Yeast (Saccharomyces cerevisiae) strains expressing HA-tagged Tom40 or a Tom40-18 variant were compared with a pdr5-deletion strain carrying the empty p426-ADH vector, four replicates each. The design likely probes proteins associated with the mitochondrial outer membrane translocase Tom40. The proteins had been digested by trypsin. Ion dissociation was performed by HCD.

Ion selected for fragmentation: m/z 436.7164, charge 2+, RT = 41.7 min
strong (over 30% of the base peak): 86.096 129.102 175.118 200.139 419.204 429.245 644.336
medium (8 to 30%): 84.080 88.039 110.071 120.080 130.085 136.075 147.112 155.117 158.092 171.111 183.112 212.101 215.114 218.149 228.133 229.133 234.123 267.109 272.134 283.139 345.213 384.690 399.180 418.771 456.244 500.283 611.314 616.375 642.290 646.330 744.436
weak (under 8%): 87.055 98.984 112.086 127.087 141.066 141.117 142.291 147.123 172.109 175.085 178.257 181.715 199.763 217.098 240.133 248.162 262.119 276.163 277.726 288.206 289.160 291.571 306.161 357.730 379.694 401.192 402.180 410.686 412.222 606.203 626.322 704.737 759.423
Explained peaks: y1-H2O at 129.102, y1 at 147.112, imm K-NH3 at 84.080, imm F at 120.080, y3 at 345.213, a2 at 234.123, y1-NH3 at 130.085, y5 at 611.314, y4-H2O at 456.244, imm H at 110.071, b3 at 399.180, b2 at 262.119, a1 at 87.055, y5++ at 306.161, y2 at 248.162, y6++ at 379.694
Leading candidate: NFHEPTK, probability 95%
Chemical formula: C39H57N11O12
Monoisotopic mass: 871.4188 Da